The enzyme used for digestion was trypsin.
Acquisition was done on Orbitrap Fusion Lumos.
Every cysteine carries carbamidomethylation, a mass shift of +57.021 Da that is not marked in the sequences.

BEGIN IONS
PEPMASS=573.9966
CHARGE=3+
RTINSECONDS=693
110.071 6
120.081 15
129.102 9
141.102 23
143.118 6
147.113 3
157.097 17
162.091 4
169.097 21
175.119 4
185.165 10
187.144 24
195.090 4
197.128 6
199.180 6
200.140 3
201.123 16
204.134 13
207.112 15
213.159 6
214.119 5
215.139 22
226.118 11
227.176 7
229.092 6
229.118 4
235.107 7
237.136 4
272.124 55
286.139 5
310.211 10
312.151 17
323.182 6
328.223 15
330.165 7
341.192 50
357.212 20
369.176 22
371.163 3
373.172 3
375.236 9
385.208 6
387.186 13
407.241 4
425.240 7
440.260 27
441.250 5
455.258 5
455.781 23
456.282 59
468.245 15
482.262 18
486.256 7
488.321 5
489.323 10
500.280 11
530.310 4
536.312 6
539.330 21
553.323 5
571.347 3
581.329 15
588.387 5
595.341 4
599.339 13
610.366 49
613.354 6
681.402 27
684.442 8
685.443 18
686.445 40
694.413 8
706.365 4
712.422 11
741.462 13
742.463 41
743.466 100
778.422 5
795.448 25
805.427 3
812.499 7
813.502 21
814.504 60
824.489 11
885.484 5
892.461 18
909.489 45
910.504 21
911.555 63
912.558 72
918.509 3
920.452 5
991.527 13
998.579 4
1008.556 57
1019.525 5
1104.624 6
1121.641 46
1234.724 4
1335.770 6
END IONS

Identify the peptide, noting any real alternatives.
VGDITILVNNAAVVHGK, probability 0.99

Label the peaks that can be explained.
[(110.071, "Imm-H"), (129.102, "a2"), (147.113, "y1"), (157.097, "b2"), (204.134, "y2"), (272.124, "b3"), (286.139, "internal-GDI"), (310.211, "internal-ITI-18"), (323.182, "y3-18"), (328.223, "internal-ITI"), (330.165, "internal-DIT"), (341.192, "y3"), (357.212, "a4"), (385.208, "b4"), (387.186, "internal-GDIT"), (407.241, "internal-AVVH"), (440.260, "y4"), (468.245, "b5-18"), (486.256, "b5"), (539.330, "y5"), (571.347, "a6"), (581.329, "b6-18"), (599.339, "b6"), (610.366, "y6"), (681.402, "y7"), (694.413, "b7-18"), (712.422, "b7"), (778.422, "y8-17"), (795.448, "y8"), (892.461, "y9-17"), (909.489, "y9"), (991.527, "y10-17"), (1008.556, "y10"), (1104.624, "y11-17"), (1121.641, "y11"), (1234.724, "y12"), (1335.770, "y13")]

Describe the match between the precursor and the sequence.
Since the calculated m/z is 573.9966, the error works out to 0.0 ppm.

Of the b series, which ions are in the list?
b2, b3, b4, b5, b6 and b7.

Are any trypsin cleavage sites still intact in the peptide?
The peptide contains none.